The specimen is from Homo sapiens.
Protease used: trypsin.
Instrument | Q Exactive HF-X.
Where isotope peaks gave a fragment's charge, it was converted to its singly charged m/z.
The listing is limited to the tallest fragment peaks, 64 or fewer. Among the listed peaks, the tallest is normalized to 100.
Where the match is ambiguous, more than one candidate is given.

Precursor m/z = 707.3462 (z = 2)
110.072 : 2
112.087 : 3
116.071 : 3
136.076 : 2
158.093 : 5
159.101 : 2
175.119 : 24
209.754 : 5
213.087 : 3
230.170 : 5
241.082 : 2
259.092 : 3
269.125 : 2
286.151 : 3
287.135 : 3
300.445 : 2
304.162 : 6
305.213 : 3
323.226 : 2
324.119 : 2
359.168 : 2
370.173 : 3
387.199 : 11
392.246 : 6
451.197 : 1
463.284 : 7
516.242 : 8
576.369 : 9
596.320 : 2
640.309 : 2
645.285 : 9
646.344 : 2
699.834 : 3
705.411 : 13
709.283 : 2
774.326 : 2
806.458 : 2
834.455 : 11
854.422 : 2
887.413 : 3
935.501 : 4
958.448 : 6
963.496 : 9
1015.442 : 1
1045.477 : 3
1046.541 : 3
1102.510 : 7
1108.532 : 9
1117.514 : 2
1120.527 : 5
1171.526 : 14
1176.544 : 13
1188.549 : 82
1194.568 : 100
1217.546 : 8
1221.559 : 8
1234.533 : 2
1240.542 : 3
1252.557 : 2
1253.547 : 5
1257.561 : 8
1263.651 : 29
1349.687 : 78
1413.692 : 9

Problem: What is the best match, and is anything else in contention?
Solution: [TMTpro]-SALEEEM[Oxidation]ER (near certain)

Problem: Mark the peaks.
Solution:
112.087: R-NH3 immonium
158.093: y1-NH3
175.119: y1
286.151: y2-H2O
287.135: y2-NH3
304.162: y2
305.213: cleaved tag
387.199: y3-CH4SO
392.246: b1
451.197: y3
463.284: b2
516.242: y4-CH4SO
576.369: b3
645.285: y5-CH4SO
705.411: b4
709.283: y5
774.326: y6-CH4SO
806.458: a5
834.455: b5
887.413: y7-CH4SO
935.501: a6
958.448: y8-CH4SO
963.496: b6
1221.559: b8-H2O
1413.692: precursor

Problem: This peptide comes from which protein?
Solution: Heme oxygenase 2 (HMOX2, P30519), residues 79 to 87.

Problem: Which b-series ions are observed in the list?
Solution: b1, b2, b3, b4, b5 and b6.

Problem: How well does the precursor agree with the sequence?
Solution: Referenced to the computed m/z of 707.3462, the error is 0.0 ppm.

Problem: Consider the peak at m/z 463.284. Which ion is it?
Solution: m/z 463.284 is identified as b2, representing the first 2 residues (SA), charge 1+.